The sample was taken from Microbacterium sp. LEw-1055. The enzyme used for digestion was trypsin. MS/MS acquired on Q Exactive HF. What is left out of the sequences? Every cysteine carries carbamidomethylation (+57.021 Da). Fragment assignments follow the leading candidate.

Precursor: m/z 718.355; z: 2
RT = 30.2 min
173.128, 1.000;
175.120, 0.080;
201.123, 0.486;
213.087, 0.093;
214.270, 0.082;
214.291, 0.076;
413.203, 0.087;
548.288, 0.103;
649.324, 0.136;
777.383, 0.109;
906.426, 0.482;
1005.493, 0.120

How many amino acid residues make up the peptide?
It has 13 residues.

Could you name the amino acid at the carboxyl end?
R = arginine.

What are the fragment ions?
173.128 = a2, 175.120 = y1, 201.123 = b2, 413.203 = b4-H2O, 649.324 = y6, 777.383 = y7, 906.426 = y8, 1005.493 = y9

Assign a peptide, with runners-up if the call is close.
- SLETVEQTSQTGR (99%)

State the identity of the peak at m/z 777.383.
The signal at m/z 777.383 corresponds to y7, namely the last 7 residues (QTSQTGR), charge 1+.

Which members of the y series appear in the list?
y1, y6, y7, y8 and y9.